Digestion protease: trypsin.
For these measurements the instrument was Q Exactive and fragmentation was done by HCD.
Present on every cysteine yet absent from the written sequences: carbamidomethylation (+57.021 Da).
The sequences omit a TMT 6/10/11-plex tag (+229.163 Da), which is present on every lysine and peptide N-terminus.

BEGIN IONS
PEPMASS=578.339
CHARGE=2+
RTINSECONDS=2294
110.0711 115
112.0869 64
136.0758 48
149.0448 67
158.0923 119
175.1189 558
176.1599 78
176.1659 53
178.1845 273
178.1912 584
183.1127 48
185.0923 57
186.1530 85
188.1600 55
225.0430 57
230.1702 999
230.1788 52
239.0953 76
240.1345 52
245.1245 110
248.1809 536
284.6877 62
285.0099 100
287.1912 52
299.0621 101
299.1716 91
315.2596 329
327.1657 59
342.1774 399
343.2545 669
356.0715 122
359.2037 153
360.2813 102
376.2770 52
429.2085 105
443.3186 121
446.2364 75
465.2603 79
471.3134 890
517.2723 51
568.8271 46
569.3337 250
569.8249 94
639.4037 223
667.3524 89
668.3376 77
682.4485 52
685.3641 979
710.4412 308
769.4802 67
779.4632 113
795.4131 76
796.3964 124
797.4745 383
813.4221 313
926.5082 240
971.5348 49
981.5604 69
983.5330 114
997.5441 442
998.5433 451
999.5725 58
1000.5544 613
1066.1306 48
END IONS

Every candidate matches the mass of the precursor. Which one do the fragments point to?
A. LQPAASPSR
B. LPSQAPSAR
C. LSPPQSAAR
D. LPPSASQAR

A

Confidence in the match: secure, 99%
Identified fragments:
112.09,immonium R-NH3
158.09,y1-NH3
175.12,y1
185.09,SP internal
230.17,whole tag
240.13,PAA internal
245.12,y2-NH3
315.26,a1
327.17,PAAS internal
342.18,y3-NH3
343.25,b1
359.20,y3
429.21,y4-NH3
443.32,a2
446.24,y4
471.31,b2
517.27,y5
569.33,precursor-H2O(2+)
569.82,precursor-NH3(2+)
639.40,b4
667.35,y7-H2O
668.34,y7-NH3
682.45,a5
685.36,y7
710.44,b5
769.48,a6
779.46,b6-H2O
795.41,y8-H2O
796.40,y8-NH3
797.47,b6
813.42,y8
981.56,b8